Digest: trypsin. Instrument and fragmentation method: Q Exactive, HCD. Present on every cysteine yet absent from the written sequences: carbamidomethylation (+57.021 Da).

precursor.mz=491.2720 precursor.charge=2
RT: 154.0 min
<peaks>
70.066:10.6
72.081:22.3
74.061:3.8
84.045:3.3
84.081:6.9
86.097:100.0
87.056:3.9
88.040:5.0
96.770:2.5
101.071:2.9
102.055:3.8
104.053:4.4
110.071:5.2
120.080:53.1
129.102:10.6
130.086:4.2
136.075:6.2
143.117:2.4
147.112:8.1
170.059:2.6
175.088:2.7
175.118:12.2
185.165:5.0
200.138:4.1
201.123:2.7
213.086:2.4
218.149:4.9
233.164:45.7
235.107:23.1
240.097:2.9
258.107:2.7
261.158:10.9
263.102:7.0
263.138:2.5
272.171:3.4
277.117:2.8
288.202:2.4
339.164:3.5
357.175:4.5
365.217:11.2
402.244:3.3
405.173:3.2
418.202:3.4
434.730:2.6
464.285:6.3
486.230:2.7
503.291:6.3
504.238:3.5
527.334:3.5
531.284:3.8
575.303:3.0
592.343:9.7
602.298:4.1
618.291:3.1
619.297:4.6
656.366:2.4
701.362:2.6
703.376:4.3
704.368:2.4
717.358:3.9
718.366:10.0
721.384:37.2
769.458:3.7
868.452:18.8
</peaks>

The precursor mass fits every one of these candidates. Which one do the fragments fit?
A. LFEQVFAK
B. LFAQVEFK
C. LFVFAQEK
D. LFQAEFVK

A.

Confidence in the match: 99%
Ions assigned:
| m/z | ion |
|---|---|
| 72.081 | imm V |
| 84.045 | imm E-H2O |
| 84.081 | imm K-NH3 |
| 86.097 | imm L/I |
| 101.071 | imm Q |
| 102.055 | imm E |
| 120.080 | imm F |
| 129.102 | y1-H2O |
| 130.086 | y1-NH3 |
| 147.112 | y1 |
| 200.138 | y2-H2O |
| 201.123 | y2-NH3 |
| 218.149 | y2 |
| 233.164 | a2 |
| 240.097 | internal EQ-H2O |
| 258.107 | internal EQ |
| 261.158 | b2 |
| 277.117 | internal FE |
| 339.164 | internal EQV-H2O |
| 357.175 | internal EQV |
| 365.217 | y3 |
| 405.173 | internal FEQ |
| 434.730 | y7 2+ |
| 464.285 | y4 |
| 592.343 | y5 |
| 703.376 | y6-H2O |
| 721.384 | y6 |
| 868.452 | y7 |